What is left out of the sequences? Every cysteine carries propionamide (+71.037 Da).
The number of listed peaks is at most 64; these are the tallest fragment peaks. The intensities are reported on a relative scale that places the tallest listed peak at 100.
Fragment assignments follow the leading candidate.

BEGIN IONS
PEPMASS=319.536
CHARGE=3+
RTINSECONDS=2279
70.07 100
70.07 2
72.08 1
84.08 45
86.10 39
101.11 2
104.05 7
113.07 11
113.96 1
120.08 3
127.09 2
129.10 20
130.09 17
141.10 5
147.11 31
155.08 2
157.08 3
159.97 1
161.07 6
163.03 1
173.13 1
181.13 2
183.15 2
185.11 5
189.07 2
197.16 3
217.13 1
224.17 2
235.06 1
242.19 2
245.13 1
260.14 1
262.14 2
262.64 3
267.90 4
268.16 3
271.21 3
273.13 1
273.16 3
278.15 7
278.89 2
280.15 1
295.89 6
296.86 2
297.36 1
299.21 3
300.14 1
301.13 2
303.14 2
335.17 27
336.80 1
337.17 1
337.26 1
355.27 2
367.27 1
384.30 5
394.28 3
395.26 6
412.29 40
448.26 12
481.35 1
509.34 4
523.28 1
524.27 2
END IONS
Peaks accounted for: 147.11 [y(1)], 278.15 [y(2)], 335.17 [y(3)], 448.26 [y(4)], 273.16 [y(5)^2], 242.19 [b(2)], 355.27 [b(3)], 412.29 [b(4)], 509.34 [b(5)], 129.10 [y(1)-H2O], 130.09 [y(1)-NH3], 260.14 [y(2)-H2O], 224.17 [b(2)-H2O], 337.26 [b(3)-H2O], 394.28 [b(4)-H2O], 395.26 [b(4)-NH3], 101.11 [a(1)], 384.30 [a(4)], 481.35 [a(5)], 127.09 [int(GP-CO)], 155.08 [int(GP)], 161.07 [int(GM-CO)], 189.07 [int(GM)], 268.16 [int(LGP)], 70.07 [Imm-P], 84.08 [Imm-K-NH3], 86.10 [Imm-L/I], 104.05 [Imm-M]
Proposed peptides:
- KLLGPLGMK: 0.99
Molecular formula: C44H81N11O10S
Calculated monoisotopic mass: 955.5889 Da
Share of listed intensity explained: 82%
Bonds covered: 7 of 8
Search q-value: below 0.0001
Precursor neutral mass: 955.586 Da

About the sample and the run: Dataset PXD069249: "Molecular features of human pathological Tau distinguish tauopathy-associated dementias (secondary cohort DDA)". The sample under study is from Homo sapiens. Pathological Tau was isolated from post-mortem brain tissue of people with different tauopathies to find disease-specific molecular features. This subset compares progressive supranuclear palsy, corticobasal degeneration and Pick's disease in one brain region (Brodmann area 39). The sample was digested using trypsin. Instrument and fragmentation method: Q Exactive HF, HCD.